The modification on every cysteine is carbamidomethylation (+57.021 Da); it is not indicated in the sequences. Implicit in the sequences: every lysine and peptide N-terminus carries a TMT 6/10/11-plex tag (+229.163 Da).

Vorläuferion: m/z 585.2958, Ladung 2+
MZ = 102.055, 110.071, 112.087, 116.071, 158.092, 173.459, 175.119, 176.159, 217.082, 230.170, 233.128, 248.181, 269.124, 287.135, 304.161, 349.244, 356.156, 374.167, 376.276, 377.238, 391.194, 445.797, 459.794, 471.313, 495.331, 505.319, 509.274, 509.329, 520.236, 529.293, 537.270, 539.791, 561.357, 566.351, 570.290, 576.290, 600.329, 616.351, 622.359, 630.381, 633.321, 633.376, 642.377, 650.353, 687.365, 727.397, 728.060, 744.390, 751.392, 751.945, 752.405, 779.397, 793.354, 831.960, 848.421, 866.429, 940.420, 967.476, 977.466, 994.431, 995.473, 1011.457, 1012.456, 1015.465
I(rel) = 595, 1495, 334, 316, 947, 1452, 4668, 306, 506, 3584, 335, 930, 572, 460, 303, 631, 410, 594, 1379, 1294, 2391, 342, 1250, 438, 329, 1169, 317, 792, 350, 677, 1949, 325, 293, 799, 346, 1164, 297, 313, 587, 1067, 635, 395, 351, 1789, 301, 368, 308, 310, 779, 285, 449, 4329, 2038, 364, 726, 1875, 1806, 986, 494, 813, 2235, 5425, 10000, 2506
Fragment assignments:
| m/z | ion |
|---|---|
| 102.055 | immonium E |
| 112.087 | immonium R-NH3 |
| 158.092 | y1-NH3 |
| 175.119 | y1 |
| 230.170 | tag ion |
| 287.135 | y2-NH3 |
| 304.161 | y2 |
| 349.244 | a1 |
| 374.167 | y3-NH3 |
| 377.238 | b1 |
| 391.194 | y3 |
| 509.274 | a2 |
| 520.236 | y4 |
| 537.270 | b2 |
| 576.290 | prec-H2O++ |
| 622.359 | a3 |
| 633.321 | y5 |
| 650.353 | b3 |
| 779.397 | b4 |
| 793.354 | y6 |
| 848.421 | b5-H2O |
| 866.429 | b5 |
| 967.476 | a6 |
| 977.466 | b6-H2O |
| 995.473 | b6 |
What it could be: {"FCLESER": "99%"}
Chemical formula: C47[13C]4H81N12[15N]O16S; Calculated mass: 1168.5749 Da; Precursor mass error: +1.8 ppm; Explained intensity: 46%; Backbone bonds with an ion: 6 of 6; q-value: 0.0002; From protein: Polyadenylate-binding protein-interacting protein 1 (PAIP1, Q9H074); Protein's organism: Homo sapiens; Precursor neutral mass: 1168.577 Da

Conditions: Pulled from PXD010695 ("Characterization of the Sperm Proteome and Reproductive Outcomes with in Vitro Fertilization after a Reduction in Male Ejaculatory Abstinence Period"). The sample was taken from Homo sapiens. Experimental condition: material: sperm from semen; clinical group: normal. The enzyme used for digestion was trypsin. Fragmentation was carried out by HCD, with Orbitrap Fusion as the instrument.